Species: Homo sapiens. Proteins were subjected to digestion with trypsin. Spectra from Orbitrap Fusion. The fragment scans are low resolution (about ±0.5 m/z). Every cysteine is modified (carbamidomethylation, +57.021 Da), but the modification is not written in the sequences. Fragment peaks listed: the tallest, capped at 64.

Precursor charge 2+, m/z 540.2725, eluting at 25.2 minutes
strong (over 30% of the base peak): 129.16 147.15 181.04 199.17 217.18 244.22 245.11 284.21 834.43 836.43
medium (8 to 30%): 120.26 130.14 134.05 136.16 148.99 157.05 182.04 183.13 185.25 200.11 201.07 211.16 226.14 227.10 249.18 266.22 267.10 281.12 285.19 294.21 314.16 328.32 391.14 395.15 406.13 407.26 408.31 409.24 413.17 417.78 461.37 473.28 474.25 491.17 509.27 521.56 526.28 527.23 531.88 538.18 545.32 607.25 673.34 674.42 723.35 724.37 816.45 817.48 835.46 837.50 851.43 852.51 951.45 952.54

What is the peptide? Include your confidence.
ENYQSTLPK (98%)

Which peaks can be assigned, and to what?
[(129.16, "y1-H2O"), (136.16, "imm. Y"), (147.15, "y1"), (226.14, "b2-H2O"), (244.22, "y2"), (545.32, "y5"), (673.34, "y6"), (723.35, "b6"), (724.37, "b6 M+1"), (836.43, "y7 or b7")]

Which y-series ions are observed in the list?
y1, y2, y5 and y6.

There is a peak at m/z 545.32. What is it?
m/z 545.32 = y5; the last 5 residues (STLPK), charge 1+.

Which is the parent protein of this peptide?
Neurotrophin-3 (NTF3, P20783), residues 57 to 65.

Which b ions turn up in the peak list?
b6.